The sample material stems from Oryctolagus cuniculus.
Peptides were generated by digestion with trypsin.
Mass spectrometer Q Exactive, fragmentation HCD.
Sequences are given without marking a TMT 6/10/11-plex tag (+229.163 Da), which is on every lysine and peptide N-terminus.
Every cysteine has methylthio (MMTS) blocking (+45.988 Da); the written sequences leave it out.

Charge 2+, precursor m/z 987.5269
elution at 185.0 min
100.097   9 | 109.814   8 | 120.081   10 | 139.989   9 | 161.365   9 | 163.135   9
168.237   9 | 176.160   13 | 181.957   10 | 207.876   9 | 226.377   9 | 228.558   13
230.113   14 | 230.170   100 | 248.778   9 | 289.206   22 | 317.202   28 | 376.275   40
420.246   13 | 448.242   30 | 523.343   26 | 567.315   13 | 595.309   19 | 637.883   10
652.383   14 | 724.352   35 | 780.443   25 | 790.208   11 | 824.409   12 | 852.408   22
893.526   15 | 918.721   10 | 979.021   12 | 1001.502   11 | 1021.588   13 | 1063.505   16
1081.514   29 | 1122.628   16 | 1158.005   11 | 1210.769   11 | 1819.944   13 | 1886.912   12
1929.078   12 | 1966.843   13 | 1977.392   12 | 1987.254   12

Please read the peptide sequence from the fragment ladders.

The neutral mass of the precursor (m/z 987.5269, 2+) is 1973.039 Da.

The y series goes from the C-terminus, and its starting value is water plus a proton (19.018):
y1 376.275: +357.257 = K(+229.16)
y2 523.343: +147.068 = F
y3 652.383: +129.040 = E
y4 780.443: +128.060 = Q
y5 893.526: +113.083 = L/I
y6 1021.588: +128.062 = Q
y7 1122.628: +101.040 = T
From: last y ion; to: whole peptide (MH+); difference: 851.42 = an unread stretch

b-ion series, N-terminus onward, starting at 1.007 (a proton):
b1 317.202: +316.195 = S with the terminal +229.16
b2 448.242: +131.040 = M
b3 595.309: +147.067 = F
b4 724.352: +129.043 = E
b5 852.408: +128.056 = Q
b7 1081.514: +229.106 = a gap that fits Q + T (order open)

For the matched peptide, SMFEQTQIQEFK, the calculated mass is 1973.033 Da. The masses do not tell L from I, so that choice is not read from the ladders.

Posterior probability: 0.99
What each peak is:
120.08  F immonium
230.11  internal QT
230.17  cleaved tag
289.21  a1
317.20  b1
376.28  y1
420.25  a2
448.24  b2
523.34  y2
567.32  a3
595.31  b3
652.38  y3
724.35  b4
780.44  y4
824.41  a5
852.41  b5
893.53  y5
1021.59  y6
1063.51  b7-H2O
1081.51  b7
1122.63  y7